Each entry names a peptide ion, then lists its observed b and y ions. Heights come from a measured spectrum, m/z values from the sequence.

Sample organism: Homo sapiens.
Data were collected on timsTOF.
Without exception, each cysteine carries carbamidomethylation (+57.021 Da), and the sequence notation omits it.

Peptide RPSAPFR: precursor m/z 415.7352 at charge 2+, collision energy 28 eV
341.193 84 b3
412.230 100 b4
419.240 59 y3
490.277 50 y4
509.283 46 b5
577.309 59 y5
656.352 53 b6
674.362 76 y6

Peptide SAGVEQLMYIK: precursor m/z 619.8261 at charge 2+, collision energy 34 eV
260.197 20 y2
315.166 22 b4
423.260 24 y3
444.209 24 b5
554.301 68 y4
572.267 8 b6
667.385 47 y5
685.352 31 b7
795.443 100 y6
816.392 8 b8
924.486 50 y7
979.455 18 b9
1023.554 15 y8
1080.576 39 y9
1151.613 24 y10

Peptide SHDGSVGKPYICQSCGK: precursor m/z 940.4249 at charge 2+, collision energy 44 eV
340.125 100 b3
484.179 33 b5
583.247 100 b6
739.286 49 y6
768.363 63 b8
852.370 70 y7
1297.603 41 y11
1655.752 93 y15